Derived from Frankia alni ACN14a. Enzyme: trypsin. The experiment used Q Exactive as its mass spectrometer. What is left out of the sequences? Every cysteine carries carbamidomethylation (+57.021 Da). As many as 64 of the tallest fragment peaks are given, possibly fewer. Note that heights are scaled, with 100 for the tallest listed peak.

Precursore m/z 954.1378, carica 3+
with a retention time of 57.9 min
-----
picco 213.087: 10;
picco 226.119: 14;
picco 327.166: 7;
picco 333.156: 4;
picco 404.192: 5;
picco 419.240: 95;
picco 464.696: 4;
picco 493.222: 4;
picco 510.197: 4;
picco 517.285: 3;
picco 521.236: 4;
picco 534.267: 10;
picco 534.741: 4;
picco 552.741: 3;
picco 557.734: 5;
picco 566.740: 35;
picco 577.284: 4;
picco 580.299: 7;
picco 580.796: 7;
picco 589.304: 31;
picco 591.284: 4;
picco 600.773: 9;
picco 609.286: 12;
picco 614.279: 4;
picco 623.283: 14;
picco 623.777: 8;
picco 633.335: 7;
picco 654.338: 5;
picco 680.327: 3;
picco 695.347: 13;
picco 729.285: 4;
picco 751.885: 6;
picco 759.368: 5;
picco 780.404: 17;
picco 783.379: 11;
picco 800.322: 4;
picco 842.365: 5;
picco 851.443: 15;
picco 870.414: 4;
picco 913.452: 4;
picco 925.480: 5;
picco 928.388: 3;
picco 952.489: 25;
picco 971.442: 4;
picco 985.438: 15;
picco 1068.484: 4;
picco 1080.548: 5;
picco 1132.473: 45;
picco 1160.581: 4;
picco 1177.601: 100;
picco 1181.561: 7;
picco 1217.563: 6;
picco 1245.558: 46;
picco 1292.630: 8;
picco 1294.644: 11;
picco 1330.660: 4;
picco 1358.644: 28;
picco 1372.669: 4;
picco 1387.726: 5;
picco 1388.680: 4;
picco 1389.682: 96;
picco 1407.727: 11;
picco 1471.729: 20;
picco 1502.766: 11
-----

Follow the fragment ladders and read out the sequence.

The precursor ion (m/z 954.1378, charge 3+) has a neutral mass of 2859.392 Da.

y ladder, read from the C-terminal end, beginning with water plus a proton (19.018):
y? 419.240: +400.222 = a gap, not read here
y? 534.267: +115.027 = D
y? 633.335: +99.068 = V
y? 780.404: +147.069 = F
y? 851.443: +71.039 = A
y? 952.489: +101.046 = T
y? 1080.548: +128.059 = Q
y? 1177.601: +97.053 = P
y? 1292.630: +115.029 = D
y? 1389.682: +97.052 = P
y? 1502.766: +113.084 = L/I
From the final y ion to the full peptide (MH+): 1357.63 = a gap, not read here

b series, N-terminal residue first, counted from a proton (1.007):
b? 333.156: +332.149 = a gap, not read here
b? 404.192: +71.036 = A
b? 654.338: +250.146 = tentatively H + L/I, order unknown
b? 783.379: +129.041 = E
b? 870.414: +87.035 = S
b? 985.438: +115.024 = D
b? 1132.473: +147.035 = M(+15.99)
b? 1245.558: +113.085 = L/I
b? 1358.644: +113.086 = L/I
b? 1471.729: +113.085 = L/I

From these steps alone: [332.149 Da]A[250.146 Da]ESDM(ox)LLLPDPQTAFVD[400.222 Da]. L = Leu or Ile.

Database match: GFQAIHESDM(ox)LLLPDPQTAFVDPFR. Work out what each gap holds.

- GFQ: calculated 332.148, observed 332.149
- IH: calculated 250.143, observed 250.146
- PFR: calculated 400.222, observed 400.222
Its calculated mass is 2859.390 Da, and the precursor gives 2859.392.

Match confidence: 99%
Annotated peaks:
213.087	PD internal
226.119	PQ internal
327.166	PQT internal
333.156	b3
404.192	b4
419.240	y3
493.222	b9++
534.267	y4
557.734	b10-H2O++
566.740	b10++
580.299	y10-H2O++
580.796	y10-NH3++
589.304	y10++
614.279	b11-H2O++
623.283	b11++
633.335	y5
654.338	b6
695.347	y12++
751.885	y13++
780.404	y6
783.379	b7
851.443	y7
870.414	b8
952.489	y8
985.438	b9
1080.548	y9
1132.473	b10
1160.581	y10-NH3
1177.601	y10
1181.561	b11-CH4SO
1217.563	a11
1245.558	b11
1292.630	y11
1294.644	b12-CH4SO
1358.644	b12
1389.682	y12
1407.727	b13-CH4SO
1471.729	b13
1502.766	y13